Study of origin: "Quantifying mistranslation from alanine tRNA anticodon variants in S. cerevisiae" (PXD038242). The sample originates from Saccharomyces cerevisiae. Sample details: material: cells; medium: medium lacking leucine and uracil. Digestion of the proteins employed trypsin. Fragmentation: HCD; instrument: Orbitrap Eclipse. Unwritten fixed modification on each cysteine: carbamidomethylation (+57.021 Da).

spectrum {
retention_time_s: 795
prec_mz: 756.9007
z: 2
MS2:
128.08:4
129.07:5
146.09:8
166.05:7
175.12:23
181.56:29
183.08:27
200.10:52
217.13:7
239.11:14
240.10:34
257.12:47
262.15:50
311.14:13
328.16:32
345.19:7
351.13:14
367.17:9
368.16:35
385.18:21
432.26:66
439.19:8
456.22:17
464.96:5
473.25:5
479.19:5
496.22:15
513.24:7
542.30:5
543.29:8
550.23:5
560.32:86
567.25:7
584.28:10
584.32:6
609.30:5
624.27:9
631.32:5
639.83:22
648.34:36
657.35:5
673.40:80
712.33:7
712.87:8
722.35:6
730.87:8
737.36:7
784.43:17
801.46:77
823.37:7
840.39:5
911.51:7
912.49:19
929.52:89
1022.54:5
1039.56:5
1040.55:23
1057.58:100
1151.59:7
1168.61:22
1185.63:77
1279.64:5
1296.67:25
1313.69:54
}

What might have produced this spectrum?
AQQQQQQLQK[Acetyl]SR (confidence 0.99)

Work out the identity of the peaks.
175.12	y1
183.08	b2-17
200.10	b2
257.12	QQ internal
262.15	y2
311.14	b3-17
328.16	b3
385.18	QQQ internal
432.26	y3
439.19	b4-17
456.22	b4
513.24	QQQQ internal
542.30	y4-18
543.29	y4-17
560.32	y4
567.25	b5-17
584.28	b5
584.32	y9-18^2
648.34	y10-18^2
657.35	y10^2
673.40	y5
712.33	b6
784.43	y6-17
801.46	y6
823.37	b7-17
840.39	b7
911.51	y7-18
912.49	y7-17
929.52	y7
1039.56	y8-18
1040.55	y8-17
1057.58	y8
1168.61	y9-17
1185.63	y9
1296.67	y10-17
1313.69	y10

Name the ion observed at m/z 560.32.
The ion observed at m/z 560.32 is y4. It represents the last 4 residues (QKSR), charge 1+.

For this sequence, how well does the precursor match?
m/z (calc) = 756.8975; error = +4.2 ppm.